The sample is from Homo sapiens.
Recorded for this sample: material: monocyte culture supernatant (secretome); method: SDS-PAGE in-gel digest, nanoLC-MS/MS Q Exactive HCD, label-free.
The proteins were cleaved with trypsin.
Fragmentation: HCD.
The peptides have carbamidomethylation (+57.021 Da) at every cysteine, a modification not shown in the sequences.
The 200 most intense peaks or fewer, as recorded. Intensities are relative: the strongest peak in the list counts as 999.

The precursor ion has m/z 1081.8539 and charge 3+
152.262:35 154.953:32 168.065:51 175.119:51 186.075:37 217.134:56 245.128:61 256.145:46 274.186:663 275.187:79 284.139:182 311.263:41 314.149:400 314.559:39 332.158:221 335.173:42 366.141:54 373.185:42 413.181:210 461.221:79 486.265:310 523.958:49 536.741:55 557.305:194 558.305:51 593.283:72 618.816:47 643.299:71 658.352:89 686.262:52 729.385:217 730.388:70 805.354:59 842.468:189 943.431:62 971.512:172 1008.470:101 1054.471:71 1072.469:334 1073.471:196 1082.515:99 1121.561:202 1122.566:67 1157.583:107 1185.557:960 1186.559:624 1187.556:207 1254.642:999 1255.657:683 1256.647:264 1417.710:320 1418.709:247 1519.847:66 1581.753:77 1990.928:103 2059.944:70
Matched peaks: 175.119 y1 +R, 274.186 y2 +V, 486.265 y4 +PD, 557.305 y5 +A, 658.352 y6 +T, 729.385 y7 +A, 842.468 y8 +L, 971.512 y9 +E, 1157.583 y10 +W, 1254.642 y11 +P, 1417.710 y12 +Y, 943.431 b10, 1072.469 b11 +E, 536.741 b11++, 1185.557 b12 +I, 593.283 b12++, 618.816 y11-H2O++, 1008.470 b11-CH4SO, 1054.471 b11-H2O, 1121.561 b12-CH4SO, 217.134 internal PF-CO, 245.128 internal PF, 256.145 internal PW-CO, 284.139 internal PW, 314.149 internal PFS-H2O, 332.158 internal PFS, 413.181 internal PWE, 805.354 internal PFSFYY, 275.187 y2 isotope, 558.305 y5 isotope, 730.388 y7 isotope, 1073.471 b11 isotope, 1122.566 b12-CH4SO isotope, 1186.559 b12 isotope, 1187.556 b12 2nd isotope, 1255.657 y11 isotope, 1418.709 y12 isotope
Suggested sequence: HLSASM[+15.9949]GGSVEIPFSFYYPWELATAPDVR 0.99
Protein's organism: Homo sapiens
Measured neutral mass: 3242.540 Da